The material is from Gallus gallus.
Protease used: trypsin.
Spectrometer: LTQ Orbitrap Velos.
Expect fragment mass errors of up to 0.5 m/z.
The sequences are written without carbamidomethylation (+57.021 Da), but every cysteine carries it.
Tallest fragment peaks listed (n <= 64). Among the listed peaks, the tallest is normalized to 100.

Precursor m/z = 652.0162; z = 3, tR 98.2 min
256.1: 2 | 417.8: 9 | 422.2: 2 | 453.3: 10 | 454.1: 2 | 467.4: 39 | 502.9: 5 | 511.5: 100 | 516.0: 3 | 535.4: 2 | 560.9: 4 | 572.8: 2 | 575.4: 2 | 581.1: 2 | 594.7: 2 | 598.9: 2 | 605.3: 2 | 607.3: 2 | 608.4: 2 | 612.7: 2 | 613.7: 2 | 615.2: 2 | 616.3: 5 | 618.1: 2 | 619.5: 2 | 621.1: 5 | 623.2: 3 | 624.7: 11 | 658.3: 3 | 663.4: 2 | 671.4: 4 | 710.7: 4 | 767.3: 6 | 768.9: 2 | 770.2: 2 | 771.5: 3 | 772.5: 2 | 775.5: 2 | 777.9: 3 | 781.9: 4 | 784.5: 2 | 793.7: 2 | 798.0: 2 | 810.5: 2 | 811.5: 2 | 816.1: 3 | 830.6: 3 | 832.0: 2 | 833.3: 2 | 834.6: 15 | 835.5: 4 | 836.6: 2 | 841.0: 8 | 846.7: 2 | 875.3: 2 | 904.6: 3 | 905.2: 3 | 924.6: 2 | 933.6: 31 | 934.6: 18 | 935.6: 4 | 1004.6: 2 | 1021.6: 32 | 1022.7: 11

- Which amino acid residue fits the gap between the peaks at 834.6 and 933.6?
  The separation is 99.0, consistent with valine (V) at residue mass 99.1.

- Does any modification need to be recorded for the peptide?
  Negative.

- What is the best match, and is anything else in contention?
  YVRPGGGFVPNFQLFQK, firm

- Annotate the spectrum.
  422.2: y_3 | 535.4: y_4 | 663.4: y_5 | 810.5: y_6 | 924.6: y_7 | 1021.6: y_8 | 511.5: y_8++ | 560.9: y_9++ | 846.7: y_15++ | 834.6: b_8 | 417.8: b_8++ | 933.6: b_9 | 467.4: b_9++ | 516.0: b_10++ | 710.7: b_13++ | 904.6: b_16++ | 835.5: b_8 13C | 934.6: b_9 13C | 1022.7: y_8 13C

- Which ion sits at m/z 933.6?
  m/z: 933.6 | Ion: b_9 | Description: the first 9 residues (YVRPGGGFV), charge 1+

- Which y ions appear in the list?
  y3, y4, y5, y6, y7, y8, y9 and y15.

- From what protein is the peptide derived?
  Glutathione peroxidase (GPX3, A0A8V0YPP2), residues 122 to 138.

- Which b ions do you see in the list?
  b8, b9, b10, b13 and b16.